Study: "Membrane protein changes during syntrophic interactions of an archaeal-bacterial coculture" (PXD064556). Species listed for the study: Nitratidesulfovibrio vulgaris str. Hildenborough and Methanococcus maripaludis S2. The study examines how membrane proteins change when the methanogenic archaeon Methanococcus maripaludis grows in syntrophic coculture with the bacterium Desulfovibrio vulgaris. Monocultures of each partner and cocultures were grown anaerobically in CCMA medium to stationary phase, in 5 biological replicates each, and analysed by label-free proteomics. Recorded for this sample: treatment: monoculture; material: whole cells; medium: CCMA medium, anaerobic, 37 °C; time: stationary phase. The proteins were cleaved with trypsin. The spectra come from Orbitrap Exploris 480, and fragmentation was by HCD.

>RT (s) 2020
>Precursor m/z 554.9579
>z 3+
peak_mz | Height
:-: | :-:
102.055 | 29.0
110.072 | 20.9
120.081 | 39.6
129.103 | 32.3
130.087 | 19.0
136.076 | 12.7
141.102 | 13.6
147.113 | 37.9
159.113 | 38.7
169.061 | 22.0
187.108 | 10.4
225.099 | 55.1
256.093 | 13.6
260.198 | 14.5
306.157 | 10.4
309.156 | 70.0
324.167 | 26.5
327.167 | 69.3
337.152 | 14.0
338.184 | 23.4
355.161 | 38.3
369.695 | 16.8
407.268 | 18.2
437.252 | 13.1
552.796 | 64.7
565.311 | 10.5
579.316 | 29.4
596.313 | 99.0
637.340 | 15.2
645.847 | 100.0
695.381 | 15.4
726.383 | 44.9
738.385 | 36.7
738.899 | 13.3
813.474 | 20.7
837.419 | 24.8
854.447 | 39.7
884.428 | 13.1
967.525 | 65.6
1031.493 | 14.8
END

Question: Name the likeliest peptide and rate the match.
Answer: EGSVVSHLQFGDFIK (prob. 0.99)

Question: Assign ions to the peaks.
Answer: {"645.847": "y11++", "596.313": "y10++", "967.525": "y8+", "552.796": "y9++", "225.099": "internal SH", "726.383": "y6+", "854.447": "y7+", "120.081": "Imm-F", "159.113": "internal SV-CO", "355.161": "b4-H2O+", "147.113": "y1+", "129.103": "y1-H2O+", "579.316": "y5+", "102.055": "a1+", "324.167": "internal VSH", "837.419": "y7-NH3+", "338.184": "internal SHL", "169.061": "b2-H2O+", "110.072": "Imm-H", "130.087": "y1-NH3+", "407.268": "y3+", "695.381": "y12++", "637.340": "y11-NH3++", "260.198": "y2+", "256.093": "b3-H2O+", "738.899": "y13++", "437.252": "internal VSHL", "187.108": "internal SV", "306.157": "internal VSH-H2O"}

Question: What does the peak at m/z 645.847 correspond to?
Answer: The peak at m/z 645.847 is the ion y11++, which here means the last 11 residues (VSHLQFGDFIK), charge 2+.

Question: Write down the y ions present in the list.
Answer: y1, y2, y3, y5, y6, y7, y8, y9, y10, y11, y12 and y13.

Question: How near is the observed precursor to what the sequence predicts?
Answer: The mass error is +6.3 ppm, as the calculated m/z is 554.9544.